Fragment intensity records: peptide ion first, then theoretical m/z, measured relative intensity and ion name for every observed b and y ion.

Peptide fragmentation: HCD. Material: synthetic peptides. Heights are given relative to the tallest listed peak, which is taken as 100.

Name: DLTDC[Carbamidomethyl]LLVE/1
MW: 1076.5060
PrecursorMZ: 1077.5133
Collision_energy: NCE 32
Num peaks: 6
229.118 75 b2+
330.166 49 b3+
445.193 53 b4+
605.224 100 b5+
718.308 98 b6+
831.392 29 b7+

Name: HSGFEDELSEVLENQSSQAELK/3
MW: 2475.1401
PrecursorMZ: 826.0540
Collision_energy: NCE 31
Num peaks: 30
147.113 27 y1+
225.098 9 b2+
260.197 34 y2+
389.239 10 y3+
401.654 7 b7++
429.188 4 b4+
458.196 16 b8++
460.277 27 y4+
501.712 11 b9++
558.231 16 b5+
566.233 5 b10++
588.335 9 y5+
615.767 5 b11++
672.309 3 b12++
673.258 27 b6+
675.367 24 y6+
762.399 50 y7+
802.300 66 b7+
857.881 6 b15++
890.458 15 y8+
915.384 47 b8+
1002.416 16 b9+
1004.501 39 y9+
1044.461 4 b19++
1131.459 100 b10+
1133.543 38 y10+
1230.527 70 b11+
1246.627 25 y11+
1343.611 13 b12+
1472.654 8 b13+

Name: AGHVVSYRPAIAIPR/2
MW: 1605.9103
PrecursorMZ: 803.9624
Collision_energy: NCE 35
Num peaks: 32
175.119 21 y1+
266.125 100 b3+
272.172 35 y2+
365.193 54 b4+
385.256 4 y3+
456.293 5 y4+
464.262 22 b5+
519.778 5 b10++
528.819 3 y9++
551.294 6 b6+
569.377 1 y5+
572.335 4 y10++
576.320 11 b11++
611.838 29 b12++
621.870 4 y11++
668.380 7 b13++
671.404 5 y12++
714.357 3 b7+
737.467 37 y7+
739.933 5 y13++
768.444 3 y14++
870.458 9 b8+
893.568 2 y8+
1038.548 2 b10+
1056.631 2 y9+
1143.663 3 y10+
1151.632 4 b11+
1222.669 16 b12+
1242.732 3 y11+
1335.753 19 b13+
1341.800 2 y12+
1432.806 3 b14+

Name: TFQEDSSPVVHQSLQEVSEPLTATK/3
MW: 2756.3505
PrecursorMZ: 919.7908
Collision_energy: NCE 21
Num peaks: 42
147.113 4 y1+
248.160 8 y2+
249.123 42 b2+
319.198 8 y3+
377.182 37 b3+
420.245 7 y4+
506.225 25 b4+
601.817 11 y11++
614.286 1 b11++
621.251 23 b5+
630.382 49 y6+
658.359 3 y12++
678.315 4 b12++
708.284 14 b6+
721.831 8 b13++
759.425 21 y7+
778.373 15 b14++
795.316 14 b7+
834.434 34 y15++
842.402 22 b15++
846.457 96 y8+
883.968 12 y16++
906.924 51 b16++
945.525 42 y9+
956.458 45 b17++
982.028 90 y18++
999.974 12 b18++
1025.544 47 y19++
1064.495 11 b19++
1069.060 47 y20++
1074.568 33 y10+
1090.505 5 b10+
1126.574 74 y21++
1169.563 3 b21++
1191.095 100 y22++
1202.626 22 y11+
1255.125 47 y23++
1255.606 64 b23++
1306.130 3 b24++
1402.742 5 y13+
1442.655 1 b13+
1555.739 7 b14+

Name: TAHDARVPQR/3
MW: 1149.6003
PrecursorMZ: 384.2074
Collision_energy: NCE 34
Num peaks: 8
175.119 18 y1+
328.204 5 y5++
363.722 100 y6++
400.230 21 y3+
421.236 68 y7++
489.765 52 y8++
499.299 9 y4+
525.284 18 y9++

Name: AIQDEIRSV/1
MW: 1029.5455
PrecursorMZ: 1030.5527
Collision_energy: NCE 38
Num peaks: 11
185.128 44 b2+
205.118 12 y2+
313.187 39 b3+
361.219 29 y3+
428.214 59 b4+
474.303 100 y4+
557.257 47 b5+
603.346 100 y5+
718.373 10 y6+
826.442 29 b7+
846.432 12 y7+

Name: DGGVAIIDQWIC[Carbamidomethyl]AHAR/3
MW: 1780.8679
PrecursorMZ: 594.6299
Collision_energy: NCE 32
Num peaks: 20
173.056 28 b2+
175.119 20 y1+
230.077 90 b3+
246.156 13 y2+
329.146 28 b4+
364.187 3 y6++
383.215 16 y3+
400.183 16 b5+
454.252 20 y4+
457.227 7 y7++
521.256 13 y8++
578.769 27 y9++
614.283 66 y5+
635.311 39 y10++
691.854 19 y11++
727.367 100 y6+
913.446 44 y7+
1041.505 16 y8+
1156.532 33 y9+
1269.616 12 y10+

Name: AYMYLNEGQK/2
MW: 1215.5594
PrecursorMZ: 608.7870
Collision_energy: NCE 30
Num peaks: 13
147.113 26 y1+
235.108 89 b2+
275.171 3 y2+
332.193 25 y3+
366.148 19 b3+
426.217 3 y7++
461.235 11 y4+
491.737 4 y8++
573.268 3 y9++
575.278 47 y5+
688.362 71 y6+
851.426 99 y7+
982.466 100 y8+

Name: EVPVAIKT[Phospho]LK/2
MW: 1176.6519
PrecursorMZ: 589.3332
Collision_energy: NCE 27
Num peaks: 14
147.113 3 y1+
229.118 9 b2+
260.197 3 y2+
326.171 1 b3+
425.239 1 b4+
475.278 100 y8++
496.277 1 b5+
524.812 2 y9++
569.306 4 y4+
609.361 1 b6+
682.390 4 y5+
753.427 15 y6+
852.495 3 y7+
949.548 22 y8+

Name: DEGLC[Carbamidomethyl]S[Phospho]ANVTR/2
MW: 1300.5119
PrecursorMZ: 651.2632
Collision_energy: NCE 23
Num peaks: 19
175.119 15 y1+
245.077 28 b2+
276.167 43 y2+
302.098 70 b3+
375.235 18 y3+
415.182 44 b4+
444.176 23 y7++
489.278 23 y4+
500.718 15 y8++
529.228 90 y9++
560.315 13 y5+
575.213 16 b5+
593.750 19 y10++
727.313 53 y6+
887.344 100 y7+
927.291 7 b8+
1000.428 12 y8+
1026.360 17 b9+
1057.450 43 y9+

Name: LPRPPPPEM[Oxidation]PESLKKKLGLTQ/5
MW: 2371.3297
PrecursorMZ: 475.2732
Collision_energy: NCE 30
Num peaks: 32
147.076 42 y1+
184.126 5 b3++
211.144 21 b2+
232.653 56 b4++
248.124 19 y2+
281.179 58 b5++
329.705 52 b6++
330.208 16 y6++
367.245 16 b3+
378.232 17 b7++
442.753 62 b8++
447.942 7 y12+++
458.303 3 y8++
464.298 26 b4+
516.271 10 b9++
531.314 3 y5+
558.361 24 y10++
572.318 30 y15+++
604.669 10 y16+++
622.882 8 y11++
658.404 4 b6+
659.409 7 y6+
669.371 3 y18+++
671.409 100 y12++
744.926 14 y13++
787.504 8 y7+
809.448 9 y14++
857.974 20 y15++
884.499 5 b8+
915.599 5 y8+
1115.715 3 y10+
1341.810 2 y12+

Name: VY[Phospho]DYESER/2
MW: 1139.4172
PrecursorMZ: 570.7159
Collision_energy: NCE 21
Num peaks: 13
175.119 11 y1+
304.162 5 y2+
343.105 68 b2+
391.194 38 y3+
458.132 36 b3+
520.236 32 y4+
621.196 16 b4+
683.299 30 y5+
750.238 13 b5+
798.326 100 y6+
837.270 2 b6+
966.313 2 b7+
1041.356 54 y7+